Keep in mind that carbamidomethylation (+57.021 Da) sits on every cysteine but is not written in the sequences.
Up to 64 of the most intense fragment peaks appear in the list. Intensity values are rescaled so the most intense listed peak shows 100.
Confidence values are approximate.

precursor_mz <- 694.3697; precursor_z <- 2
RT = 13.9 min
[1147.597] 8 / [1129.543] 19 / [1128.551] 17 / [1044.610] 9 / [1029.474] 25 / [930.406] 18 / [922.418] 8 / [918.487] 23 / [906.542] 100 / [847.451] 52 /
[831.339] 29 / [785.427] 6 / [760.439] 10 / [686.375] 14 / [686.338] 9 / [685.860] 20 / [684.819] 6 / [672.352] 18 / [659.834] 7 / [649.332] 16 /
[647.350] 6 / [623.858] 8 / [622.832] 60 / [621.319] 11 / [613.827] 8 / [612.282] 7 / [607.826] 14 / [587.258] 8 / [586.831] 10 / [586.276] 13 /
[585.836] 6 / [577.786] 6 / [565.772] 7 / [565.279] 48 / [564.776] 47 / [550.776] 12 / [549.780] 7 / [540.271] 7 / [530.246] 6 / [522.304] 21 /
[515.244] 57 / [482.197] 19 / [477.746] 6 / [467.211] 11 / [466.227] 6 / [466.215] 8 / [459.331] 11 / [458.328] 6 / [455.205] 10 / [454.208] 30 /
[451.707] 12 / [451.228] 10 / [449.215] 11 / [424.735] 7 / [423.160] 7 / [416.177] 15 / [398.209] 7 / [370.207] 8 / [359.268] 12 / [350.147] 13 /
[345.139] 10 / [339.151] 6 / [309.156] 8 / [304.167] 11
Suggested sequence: TNEHPDHVVVIK
Probability correct: 99%
Could also be: n/a
Mods: none
Formula: C61H98N18O19
Error: -0.5 ppm
Explained intensity: 52%
Cleavages seen: 8 of 11
Order not shown by the fragments: T1-N2, P5-H7
Fragment ions: 359.268 y3 | 458.328 y4 | 906.542 y8 | 522.304 y9++ | 586.831 y10++ | 345.139 b3 | 482.197 b4 | 831.339 b7 | 416.177 b7++ | 930.406 b8 | 1029.474 b9 | 515.244 b9++ | 1128.551 b10 | 564.776 b10++ | 621.319 b11++ | 454.208 a4 | 685.860 prec-NH3++ | 350.147 internal-HPD | 449.215 internal-PDHV | 451.228 internal-DHVV | 647.350 internal-PDHVVV | 565.279 b10++ isotope

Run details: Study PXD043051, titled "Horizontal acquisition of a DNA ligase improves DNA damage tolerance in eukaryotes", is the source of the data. The sample comes from Adineta vaga. Experimental condition: material: whole animal soluble protein extract. Digested with trypsin. Run on timsTOF Pro.